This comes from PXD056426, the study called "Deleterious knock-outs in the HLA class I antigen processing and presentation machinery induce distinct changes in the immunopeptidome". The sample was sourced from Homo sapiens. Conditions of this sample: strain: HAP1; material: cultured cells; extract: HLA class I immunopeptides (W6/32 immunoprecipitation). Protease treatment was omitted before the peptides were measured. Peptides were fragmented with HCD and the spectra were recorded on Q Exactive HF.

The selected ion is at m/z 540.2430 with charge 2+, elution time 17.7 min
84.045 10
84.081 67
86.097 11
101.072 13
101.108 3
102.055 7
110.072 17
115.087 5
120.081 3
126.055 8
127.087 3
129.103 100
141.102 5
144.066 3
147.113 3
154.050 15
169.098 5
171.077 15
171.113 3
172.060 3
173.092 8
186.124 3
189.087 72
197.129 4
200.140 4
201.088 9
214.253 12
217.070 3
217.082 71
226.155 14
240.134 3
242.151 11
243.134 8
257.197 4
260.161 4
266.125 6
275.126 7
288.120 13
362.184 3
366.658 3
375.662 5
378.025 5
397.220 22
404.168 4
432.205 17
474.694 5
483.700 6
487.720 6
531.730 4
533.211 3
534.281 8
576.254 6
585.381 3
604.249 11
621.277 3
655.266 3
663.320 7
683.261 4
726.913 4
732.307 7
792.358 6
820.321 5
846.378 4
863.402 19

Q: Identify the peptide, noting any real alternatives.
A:
- SEAEEHHQL [0.99]

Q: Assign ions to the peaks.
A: 260.161: y2+; 397.220: y3+; 534.281: y4+; 663.320: y5+; 792.358: y6+; 863.402: y7+; 432.205: y7++; 217.082: b2+; 288.120: b3+; 683.261: b6+; 820.321: b7+; 474.694: b8++; 242.151: y2-H2O+; 243.134: y2-NH3+; 846.378: y7-NH3+; 487.720: y8-H2O++; 189.087: a2+; 655.266: a6+; 531.730: prec-NH3++; 173.092: EA-CO internal; 201.088: EA internal; 266.125: HQ internal; 275.126: HH internal; 404.168: EHH internal; 533.211: EEHH internal; 84.045: immonium E-H2O; 86.097: immonium L/I; 101.072: immonium Q; 102.055: immonium E; 110.072: immonium H

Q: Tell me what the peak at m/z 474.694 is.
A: That peak, m/z 474.694, is b8++: the first 8 residues (SEAEEHHQ), charge 2+.